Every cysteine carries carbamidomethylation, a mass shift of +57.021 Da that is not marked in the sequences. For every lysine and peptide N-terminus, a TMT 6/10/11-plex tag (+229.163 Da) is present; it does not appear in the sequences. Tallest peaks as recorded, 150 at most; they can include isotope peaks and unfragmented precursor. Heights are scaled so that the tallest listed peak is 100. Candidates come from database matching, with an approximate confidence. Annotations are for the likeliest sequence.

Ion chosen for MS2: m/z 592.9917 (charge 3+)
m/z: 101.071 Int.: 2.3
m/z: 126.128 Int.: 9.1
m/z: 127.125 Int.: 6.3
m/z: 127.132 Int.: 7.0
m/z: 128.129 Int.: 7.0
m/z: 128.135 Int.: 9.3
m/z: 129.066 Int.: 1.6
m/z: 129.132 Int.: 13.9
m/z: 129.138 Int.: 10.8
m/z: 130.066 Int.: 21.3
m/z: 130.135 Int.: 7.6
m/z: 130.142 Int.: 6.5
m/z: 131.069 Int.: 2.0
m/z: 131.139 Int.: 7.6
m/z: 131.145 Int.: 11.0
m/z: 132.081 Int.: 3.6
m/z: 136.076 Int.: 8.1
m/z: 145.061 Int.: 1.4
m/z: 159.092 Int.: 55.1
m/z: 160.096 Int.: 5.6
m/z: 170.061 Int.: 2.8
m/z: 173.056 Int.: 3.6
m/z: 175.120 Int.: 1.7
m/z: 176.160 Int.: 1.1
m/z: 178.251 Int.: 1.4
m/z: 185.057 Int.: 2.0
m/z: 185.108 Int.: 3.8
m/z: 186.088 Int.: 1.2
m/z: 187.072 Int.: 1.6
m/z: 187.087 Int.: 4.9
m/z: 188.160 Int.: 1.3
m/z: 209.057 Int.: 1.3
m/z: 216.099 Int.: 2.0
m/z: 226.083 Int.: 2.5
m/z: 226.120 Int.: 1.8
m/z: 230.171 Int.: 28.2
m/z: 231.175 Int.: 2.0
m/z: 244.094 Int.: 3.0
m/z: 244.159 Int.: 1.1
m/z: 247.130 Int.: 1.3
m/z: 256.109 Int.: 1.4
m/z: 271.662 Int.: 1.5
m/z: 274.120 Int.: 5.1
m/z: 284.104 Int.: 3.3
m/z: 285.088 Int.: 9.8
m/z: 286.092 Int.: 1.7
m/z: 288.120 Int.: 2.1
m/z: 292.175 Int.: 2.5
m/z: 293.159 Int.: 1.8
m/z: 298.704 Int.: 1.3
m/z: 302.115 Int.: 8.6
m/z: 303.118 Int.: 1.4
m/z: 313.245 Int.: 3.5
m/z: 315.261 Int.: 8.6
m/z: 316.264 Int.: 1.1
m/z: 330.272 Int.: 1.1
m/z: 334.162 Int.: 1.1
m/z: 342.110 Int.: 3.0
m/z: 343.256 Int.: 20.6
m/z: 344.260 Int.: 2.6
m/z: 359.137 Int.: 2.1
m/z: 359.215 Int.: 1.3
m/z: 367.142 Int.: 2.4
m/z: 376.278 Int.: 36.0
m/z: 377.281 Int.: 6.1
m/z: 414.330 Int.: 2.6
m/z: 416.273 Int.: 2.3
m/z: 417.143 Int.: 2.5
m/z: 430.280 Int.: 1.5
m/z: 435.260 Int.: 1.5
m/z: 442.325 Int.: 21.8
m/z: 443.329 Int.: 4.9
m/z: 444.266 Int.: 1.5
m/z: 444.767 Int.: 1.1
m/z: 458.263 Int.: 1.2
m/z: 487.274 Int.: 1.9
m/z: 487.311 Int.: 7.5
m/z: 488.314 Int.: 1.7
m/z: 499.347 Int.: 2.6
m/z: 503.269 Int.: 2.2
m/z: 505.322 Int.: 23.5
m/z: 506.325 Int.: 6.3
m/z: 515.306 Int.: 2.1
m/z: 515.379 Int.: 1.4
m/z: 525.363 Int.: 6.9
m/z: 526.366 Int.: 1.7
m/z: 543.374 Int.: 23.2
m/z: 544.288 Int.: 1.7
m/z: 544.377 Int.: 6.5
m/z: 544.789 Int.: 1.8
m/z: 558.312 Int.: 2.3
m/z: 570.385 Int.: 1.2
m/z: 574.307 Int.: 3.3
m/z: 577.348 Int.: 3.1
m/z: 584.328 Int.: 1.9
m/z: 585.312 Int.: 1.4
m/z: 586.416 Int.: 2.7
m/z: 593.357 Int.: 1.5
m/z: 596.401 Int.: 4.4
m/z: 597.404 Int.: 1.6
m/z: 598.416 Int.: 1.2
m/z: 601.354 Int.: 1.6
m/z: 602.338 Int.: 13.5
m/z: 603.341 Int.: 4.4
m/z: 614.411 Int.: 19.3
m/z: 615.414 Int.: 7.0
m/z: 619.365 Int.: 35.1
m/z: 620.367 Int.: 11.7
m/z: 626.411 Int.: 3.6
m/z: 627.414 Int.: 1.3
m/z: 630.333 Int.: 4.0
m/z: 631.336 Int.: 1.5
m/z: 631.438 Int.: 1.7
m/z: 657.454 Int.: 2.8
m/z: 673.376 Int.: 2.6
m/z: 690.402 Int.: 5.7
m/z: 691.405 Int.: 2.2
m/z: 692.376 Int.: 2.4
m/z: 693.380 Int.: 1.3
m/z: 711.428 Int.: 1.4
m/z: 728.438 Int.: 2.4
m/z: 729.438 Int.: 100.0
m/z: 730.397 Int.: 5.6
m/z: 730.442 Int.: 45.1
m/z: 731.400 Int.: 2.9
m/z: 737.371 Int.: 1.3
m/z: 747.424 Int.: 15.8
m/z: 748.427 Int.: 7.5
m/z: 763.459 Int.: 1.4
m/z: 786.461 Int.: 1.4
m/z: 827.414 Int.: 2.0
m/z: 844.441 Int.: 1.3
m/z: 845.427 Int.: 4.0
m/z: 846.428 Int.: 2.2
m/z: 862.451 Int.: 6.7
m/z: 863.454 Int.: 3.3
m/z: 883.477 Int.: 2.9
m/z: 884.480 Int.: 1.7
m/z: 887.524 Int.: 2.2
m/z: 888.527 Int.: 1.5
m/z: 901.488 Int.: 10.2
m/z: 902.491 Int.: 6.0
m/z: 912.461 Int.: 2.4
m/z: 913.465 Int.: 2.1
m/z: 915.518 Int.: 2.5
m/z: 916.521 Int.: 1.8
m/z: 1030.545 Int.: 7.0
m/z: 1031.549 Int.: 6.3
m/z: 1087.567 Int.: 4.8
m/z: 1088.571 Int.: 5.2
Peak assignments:
m/z 376.278: y1 +K
m/z 505.322: y2 +E
m/z 619.365: y3 +N
m/z 690.402: y4 +A
m/z 747.424: y5 +G
m/z 862.451: y6 +N[Deamidated]
m/z 343.256: b1 +I
m/z 442.325: b2 +V
m/z 543.374: b3 +T
m/z 614.411: b4 +A
m/z 729.438: b5 +D
m/z 915.518: b6 +W
m/z 1030.545: b7 +N[Deamidated]
m/z 1087.567: b8 +G
m/z 487.311: y2-18
m/z 244.159: y2-18(2+)
m/z 601.354: y3-18
m/z 602.338: y3-17
m/z 673.376: y4-17
m/z 730.397: y5-17
m/z 844.441: y6-18
m/z 845.427: y6-17
m/z 525.363: b3-18
m/z 596.401: b4-18
m/z 711.428: b5-18
m/z 315.261: a1
m/z 414.330: a2
m/z 515.379: a3
m/z 586.416: a4
m/z 887.524: a6
m/z 101.071: internal-GA-28
m/z 129.066: internal-GA
m/z 145.061: internal-N[Deamidated]G-28
m/z 173.056: internal-N[Deamidated]G
m/z 186.088: internal-AN
m/z 187.072: internal-AD
m/z 216.099: internal-NE-28
m/z 226.083: internal-NE-18
m/z 244.094: internal-NE
m/z 274.120: internal-DW-28
m/z 288.120: internal-TAD
m/z 302.115: internal-DW
m/z 359.137: internal-WN[Deamidated]G
m/z 417.143: internal-DWN[Deamidated]
m/z 159.092: imm W
m/z 230.171: whole tag
m/z 126.128: reporter
m/z 127.125: reporter
m/z 127.132: reporter
m/z 128.129: reporter
m/z 128.135: reporter
m/z 129.132: reporter
m/z 129.138: reporter
m/z 130.135: reporter
m/z 130.142: reporter
m/z 131.139: reporter
m/z 131.145: reporter
m/z 160.096: imm W iso1
m/z 231.175: whole tag iso1
m/z 303.118: internal-DW iso1
m/z 316.264: a1 iso1
m/z 344.260: b1 iso1
m/z 377.281: y1 iso1
m/z 443.329: b2 iso1
m/z 488.314: y2-18 iso1
m/z 506.325: y2 iso1
m/z 526.366: b3-18 iso1
m/z 544.377: b3 iso1
m/z 597.404: b4-18 iso1
m/z 603.341: y3-17 iso1
m/z 615.414: b4 iso1
m/z 620.367: y3 iso1
m/z 691.405: y4 iso1
m/z 730.442: b5 iso1
m/z 731.400: y5-17 iso1
m/z 748.427: y5 iso1
m/z 846.428: y6-17 iso1
m/z 863.454: y6 iso1
m/z 888.527: a6 iso1
m/z 916.521: b6 iso1
m/z 1031.549: b7 iso1
m/z 1088.571: b8 iso1
Proposed peptide: IVTADWN[Deamidated]GANEK [99%]
Calculated mass: 1775.9460 Da | Mass error: +4.1 ppm | Explained intensity: 80% | Bonds covered: 11 of 11 | Protein: Major membrane immunogen, membrane-anchored lipoprotein (Dhaf_1503, B8FP30) | Organism: Desulfitobacterium hafniense

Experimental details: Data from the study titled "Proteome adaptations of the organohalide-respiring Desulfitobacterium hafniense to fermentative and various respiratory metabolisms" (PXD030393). The sample was prepared from Desulfitobacterium hafniense DCB-2. Recorded for this sample: strain: DCB-2; material: cells; extract: OFF-Gel peptide fraction; fraction: 01. Digestion was done with trypsin. These are HCD spectra acquired on Orbitrap Fusion Lumos.